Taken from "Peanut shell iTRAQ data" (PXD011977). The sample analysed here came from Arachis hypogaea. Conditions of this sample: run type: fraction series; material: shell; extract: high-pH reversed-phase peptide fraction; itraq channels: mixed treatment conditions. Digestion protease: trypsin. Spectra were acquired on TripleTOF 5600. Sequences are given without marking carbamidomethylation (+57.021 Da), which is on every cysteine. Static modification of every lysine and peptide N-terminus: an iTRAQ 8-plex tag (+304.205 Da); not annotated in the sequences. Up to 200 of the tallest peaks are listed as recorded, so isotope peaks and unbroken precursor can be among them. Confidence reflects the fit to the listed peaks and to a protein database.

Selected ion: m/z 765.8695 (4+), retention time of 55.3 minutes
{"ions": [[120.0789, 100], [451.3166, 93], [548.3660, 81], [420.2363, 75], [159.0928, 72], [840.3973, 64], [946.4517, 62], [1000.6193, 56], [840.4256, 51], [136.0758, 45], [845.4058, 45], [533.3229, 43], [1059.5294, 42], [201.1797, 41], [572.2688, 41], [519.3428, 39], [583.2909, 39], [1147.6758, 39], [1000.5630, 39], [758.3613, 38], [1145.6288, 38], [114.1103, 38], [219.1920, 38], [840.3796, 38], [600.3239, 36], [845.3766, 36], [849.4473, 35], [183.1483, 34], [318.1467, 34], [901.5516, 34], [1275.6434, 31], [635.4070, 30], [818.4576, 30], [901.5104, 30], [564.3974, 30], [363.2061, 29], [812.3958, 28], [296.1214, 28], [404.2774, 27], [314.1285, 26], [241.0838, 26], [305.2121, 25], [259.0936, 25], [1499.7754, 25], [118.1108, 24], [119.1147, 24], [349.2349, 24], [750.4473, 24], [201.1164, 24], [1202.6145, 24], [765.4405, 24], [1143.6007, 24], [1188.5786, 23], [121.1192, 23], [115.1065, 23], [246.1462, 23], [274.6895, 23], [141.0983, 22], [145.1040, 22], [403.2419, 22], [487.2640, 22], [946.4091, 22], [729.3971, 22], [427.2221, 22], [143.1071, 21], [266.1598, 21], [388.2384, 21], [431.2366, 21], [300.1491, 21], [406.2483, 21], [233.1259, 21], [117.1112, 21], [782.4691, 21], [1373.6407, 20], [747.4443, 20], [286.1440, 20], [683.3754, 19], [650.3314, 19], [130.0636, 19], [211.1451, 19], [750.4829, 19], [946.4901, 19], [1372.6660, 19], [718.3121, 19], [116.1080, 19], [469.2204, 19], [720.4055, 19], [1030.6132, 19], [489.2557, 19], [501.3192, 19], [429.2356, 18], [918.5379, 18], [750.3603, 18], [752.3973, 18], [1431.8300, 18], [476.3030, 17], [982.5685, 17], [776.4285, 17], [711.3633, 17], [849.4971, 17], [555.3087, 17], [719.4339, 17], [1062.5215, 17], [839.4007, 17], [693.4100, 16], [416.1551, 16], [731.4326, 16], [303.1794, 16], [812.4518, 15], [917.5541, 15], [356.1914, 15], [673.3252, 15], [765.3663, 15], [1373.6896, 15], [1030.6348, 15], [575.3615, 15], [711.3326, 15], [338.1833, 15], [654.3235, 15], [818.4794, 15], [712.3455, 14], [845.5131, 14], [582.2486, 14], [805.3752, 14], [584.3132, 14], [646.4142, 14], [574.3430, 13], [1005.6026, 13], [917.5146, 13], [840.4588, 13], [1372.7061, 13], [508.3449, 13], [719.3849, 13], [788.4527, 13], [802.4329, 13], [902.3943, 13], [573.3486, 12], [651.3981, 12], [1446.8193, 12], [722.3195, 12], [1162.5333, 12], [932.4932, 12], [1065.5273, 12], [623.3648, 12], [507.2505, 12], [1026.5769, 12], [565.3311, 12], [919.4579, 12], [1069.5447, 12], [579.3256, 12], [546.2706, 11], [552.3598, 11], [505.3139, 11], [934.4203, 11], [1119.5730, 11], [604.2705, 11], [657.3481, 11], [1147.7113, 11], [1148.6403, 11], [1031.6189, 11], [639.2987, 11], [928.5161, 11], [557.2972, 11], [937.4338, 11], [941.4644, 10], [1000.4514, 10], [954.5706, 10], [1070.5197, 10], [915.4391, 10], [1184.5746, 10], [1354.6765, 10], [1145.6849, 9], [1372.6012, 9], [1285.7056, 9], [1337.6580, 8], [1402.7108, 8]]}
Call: DYQEPPPAPLFEPSELTSWSFYR (confident)
Modified residues: only the fixed ones
Monoisotopic mass: 3059.4860 Da
Explained intensity: 22%
Bonds covered: 12 of 22
Order not fixed by the main ion series: Y2-Q3, P6-A8, P9-E12, P13-S14, W19-F21, Y22-R23
Marked peaks:
338.1833	y2
758.3613	y5
845.4058	y6
946.4517	y7
1059.5294	y8
1188.5786	y9
1372.6660	y11
1062.5215	y18 2+
420.2363	b1
711.3633	b3
840.3973	b4
1202.6145	b8
919.4579	b5-H2O
1184.5746	b8-H2O
555.3087	a2
683.3754	a3
363.2061	int(PPPA)
427.2221	int(PSEL)
584.3132	int(PLFEP)
136.0758	immonium Y
159.0928	immonium W
305.2121	tag ion
114.1103	reporter ion
115.1065	reporter ion
116.1080	reporter ion
117.1112	reporter ion
118.1108	reporter ion
119.1147	reporter ion
121.1192	reporter ion